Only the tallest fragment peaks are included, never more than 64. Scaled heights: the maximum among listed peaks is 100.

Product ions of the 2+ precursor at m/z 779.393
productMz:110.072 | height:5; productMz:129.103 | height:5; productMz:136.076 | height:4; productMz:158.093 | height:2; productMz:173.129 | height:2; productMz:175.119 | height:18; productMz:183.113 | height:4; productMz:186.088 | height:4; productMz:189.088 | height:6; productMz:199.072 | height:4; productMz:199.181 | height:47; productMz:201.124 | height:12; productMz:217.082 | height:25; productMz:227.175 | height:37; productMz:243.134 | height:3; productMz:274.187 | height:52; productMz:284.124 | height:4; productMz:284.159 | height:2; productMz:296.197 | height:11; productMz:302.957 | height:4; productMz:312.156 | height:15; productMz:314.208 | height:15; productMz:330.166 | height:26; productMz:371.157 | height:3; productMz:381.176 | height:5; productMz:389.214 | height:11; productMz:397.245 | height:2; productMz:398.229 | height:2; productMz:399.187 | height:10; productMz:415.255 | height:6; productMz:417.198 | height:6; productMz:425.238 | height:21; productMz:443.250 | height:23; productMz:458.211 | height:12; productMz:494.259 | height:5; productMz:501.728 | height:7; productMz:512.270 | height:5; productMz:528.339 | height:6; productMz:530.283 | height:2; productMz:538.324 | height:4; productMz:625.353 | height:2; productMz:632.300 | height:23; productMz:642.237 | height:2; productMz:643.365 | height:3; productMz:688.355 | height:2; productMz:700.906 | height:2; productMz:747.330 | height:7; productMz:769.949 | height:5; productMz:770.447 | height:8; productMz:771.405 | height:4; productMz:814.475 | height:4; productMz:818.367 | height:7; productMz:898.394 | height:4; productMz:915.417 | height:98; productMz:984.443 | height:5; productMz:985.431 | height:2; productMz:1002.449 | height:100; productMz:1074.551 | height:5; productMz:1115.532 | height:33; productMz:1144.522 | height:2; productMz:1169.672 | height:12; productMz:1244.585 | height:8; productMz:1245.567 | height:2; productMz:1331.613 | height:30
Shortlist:
#1 LLSEISPADQDDVR, 0.99
Modified residues: none
Molecular formula: C65H108N18O26
Theoretical neutral mass: 1556.7682 Da
Share of listed intensity explained: 87%
Bonds covered: 11 of 13
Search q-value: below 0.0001
Protein match: Serine/threonine specific protein phosphatase (pphA, Q0RB14)
Species: Frankia alni
Residues the ladder does not order: Q10-D11
What each peak is: y1-NH3+ = 158.093, int LS-CO = 173.129, y1+ = 175.119, int LS-H2O = 183.113, int SE-CO = 189.088, int SE-H2O = 199.072, a2+ = 199.181, int LS = 201.124, int SE = 217.082, b2+ = 227.175, int EI = 243.134, y2+ = 274.187, int PAD = 284.124, b3-H2O+ = 296.197, int LSE-H2O = 312.156, b3+ = 314.208, int LSE = 330.166, int SPAD = 371.157, y3+ = 389.214, a4+ = 415.255, int SEIS = 417.198, b4-H2O+ = 425.238, b4+ = 443.250, y8++ = 458.211, y9++ = 501.728, b5-H2O+ = 538.324, b6-H2O+ = 625.353, y5+ = 632.300, int PADQDD = 642.237, b6+ = 643.365, y6+ = 747.330, y7+ = 818.367, y8-NH3+ = 898.394, y8+ = 915.417, y9-H2O+ = 984.443, y9-NH3+ = 985.431, y9+ = 1002.449, y10+ = 1115.532, y11+ = 1244.585, y12+ = 1331.613

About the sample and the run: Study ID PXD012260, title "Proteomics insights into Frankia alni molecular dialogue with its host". The biological material was derived from Frankia alni ACN14a. Proteomic profiling of the nitrogen-fixing actinobacterium Frankia alni ACN14a to define proteins involved in its molecular dialogue with its actinorhizal plant host. Sample details: strain: ACN14a. Proteins were proteolysed with trypsin. Spectra from Q Exactive.